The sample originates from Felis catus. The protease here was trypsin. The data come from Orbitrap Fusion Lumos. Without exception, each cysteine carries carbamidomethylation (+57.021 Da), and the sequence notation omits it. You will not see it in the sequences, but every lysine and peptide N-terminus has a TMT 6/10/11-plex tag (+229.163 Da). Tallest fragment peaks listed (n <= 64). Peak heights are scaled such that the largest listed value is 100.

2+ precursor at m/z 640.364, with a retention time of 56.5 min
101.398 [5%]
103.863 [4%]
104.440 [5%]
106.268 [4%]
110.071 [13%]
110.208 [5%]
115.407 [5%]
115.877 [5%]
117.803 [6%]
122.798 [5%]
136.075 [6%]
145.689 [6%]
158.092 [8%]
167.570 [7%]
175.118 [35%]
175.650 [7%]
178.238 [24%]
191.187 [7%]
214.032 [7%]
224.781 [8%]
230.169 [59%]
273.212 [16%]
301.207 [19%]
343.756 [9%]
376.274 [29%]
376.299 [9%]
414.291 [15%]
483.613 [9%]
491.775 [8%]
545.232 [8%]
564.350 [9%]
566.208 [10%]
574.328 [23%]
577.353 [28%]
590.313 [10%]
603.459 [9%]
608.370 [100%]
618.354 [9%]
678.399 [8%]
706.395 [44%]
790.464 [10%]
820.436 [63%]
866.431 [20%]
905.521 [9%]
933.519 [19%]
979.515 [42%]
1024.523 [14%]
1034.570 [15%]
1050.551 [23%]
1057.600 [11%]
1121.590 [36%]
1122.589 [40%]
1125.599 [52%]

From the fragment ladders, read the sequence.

Precursor (2+) at m/z 640.364: neutral mass 1278.713 Da.

y series, C-terminal end first, starting from the mass of water plus a proton (19.018):
y1 175.118: +156.100 = R
y 574.328: +399.210 = a gap, left open
y 866.431: +292.103 = perhaps E + Y (order unknown)
y 979.515: +113.084 = L/I
The last y ion falls 300.21 short of MH+, which corresponds to A with the terminal +229.16

The b ions, taken from the N-terminus, build up from a proton (1.007):
b1 301.207: +300.200 = A with the terminal +229.16
b2 414.291: +113.084 = L/I
b3 577.353: +163.062 = Y
b4 706.395: +129.042 = E
b5 820.436: +114.041 = N
b6 933.519: +113.083 = L/I
b7 1034.570: +101.051 = T
Step from the last b ion to MH+ less water: 227.14 = perhaps A + R, or L/I + N, or Q + V (order unknown)

Between the cleavages of b 1034.570 and y 175.118, by the precursor mass: 71.04 = A

Matched to ALYENLTAR, 1278.713 Da calc. The masses do not tell L from I, so that choice is not read from the ladders.

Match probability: 99%
Peak identities: 136.08 [Y immonium] | 158.09 [y1-NH3] | 175.12 [y1] | 230.17 [tag ion] | 273.21 [a1] | 301.21 [b1] | 414.29 [b2] | 574.33 [y5] | 577.35 [b3] | 678.40 [a4] | 706.40 [b4] | 820.44 [b5] | 866.43 [y7] | 905.52 [a6] | 933.52 [b6] | 979.52 [y8] | 1034.57 [b7]